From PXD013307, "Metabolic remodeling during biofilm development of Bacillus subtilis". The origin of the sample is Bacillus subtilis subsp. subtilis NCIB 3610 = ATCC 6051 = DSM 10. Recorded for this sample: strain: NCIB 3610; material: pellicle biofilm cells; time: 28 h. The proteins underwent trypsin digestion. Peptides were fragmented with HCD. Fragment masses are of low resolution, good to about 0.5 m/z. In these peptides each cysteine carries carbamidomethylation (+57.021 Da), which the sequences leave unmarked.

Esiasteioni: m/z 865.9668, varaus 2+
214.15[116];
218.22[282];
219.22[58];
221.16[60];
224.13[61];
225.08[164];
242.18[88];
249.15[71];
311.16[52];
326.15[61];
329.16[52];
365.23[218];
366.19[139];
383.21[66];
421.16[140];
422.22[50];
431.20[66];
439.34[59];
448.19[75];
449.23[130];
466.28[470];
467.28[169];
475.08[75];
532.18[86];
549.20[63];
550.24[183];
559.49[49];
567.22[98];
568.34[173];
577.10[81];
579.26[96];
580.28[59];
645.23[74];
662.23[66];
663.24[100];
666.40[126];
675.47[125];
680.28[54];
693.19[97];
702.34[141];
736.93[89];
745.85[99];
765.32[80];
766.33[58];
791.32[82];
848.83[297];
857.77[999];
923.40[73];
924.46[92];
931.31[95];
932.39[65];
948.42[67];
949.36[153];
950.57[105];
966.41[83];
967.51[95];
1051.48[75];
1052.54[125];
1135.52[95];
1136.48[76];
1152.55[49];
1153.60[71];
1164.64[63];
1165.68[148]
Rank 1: QLSHTIQSAWITFAK, probability 0.99
Monoisotopic mass: 1729.9152 Da | Cleavages seen: 9 of 14 | Protein match: Para-nitrobenzyl esterase (pnbA, P37967) | Position in protein: 427-441 | Neutral mass: 1729.919 Da | Order not fixed by the main ion series: Q1-L2, H4-T5, S8-A9, I11-T12, A14-K15
Labelled peaks:
214.15[116] (a2);
218.22[282] (y2);
219.22[58] (none);
221.16[60] (none);
224.13[61] (b2-H2O);
225.08[164] (b2-NH3);
242.18[88] (b2);
249.15[71] (none);
311.16[52] (b3-H2O);
326.15[61] (none);
329.16[52] (b3);
365.23[218] (y3);
366.19[139] (none);
383.21[66] (none);
421.16[140] (none);
422.22[50] (none);
431.20[66] (none);
439.34[59] (none);
448.19[75] (none);
449.23[130] (b4-NH3 or y4-NH3);
466.28[470] (y4 or b4);
467.28[169] (none);
475.08[75] (none);
532.18[86] (none);
549.20[63] (b5-H2O);
550.24[183] (b5-NH3);
559.49[49] (none);
567.22[98] (b5);
568.34[173] (none);
577.10[81] (none);
579.26[96] (y5);
580.28[59] (none);
645.23[74] (none);
662.23[66] (b6-H2O);
663.24[100] (none);
666.40[126] (none);
675.47[125] (none);
680.28[54] (b6);
693.19[97] (none);
702.34[141] (y12^2);
736.93[89] (none);
745.85[99] (none);
765.32[80] (y6);
766.33[58] (none);
791.32[82] (b7-NH3);
848.83[297] (none);
857.77[999] (precursor-NH3^2);
923.40[73] (y8);
924.46[92] (none);
931.31[95] (none);
932.39[65] (none);
948.42[67] (b9-H2O);
949.36[153] (none);
950.57[105] (none);
966.41[83] (b9);
967.51[95] (none);
1051.48[75] (y9);
1052.54[125] (none);
1135.52[95] (b10-NH3);
1136.48[76] (b10-NH3 M+1);
1152.55[49] (b10);
1153.60[71] (none);
1164.64[63] (y10);
1165.68[148] (none)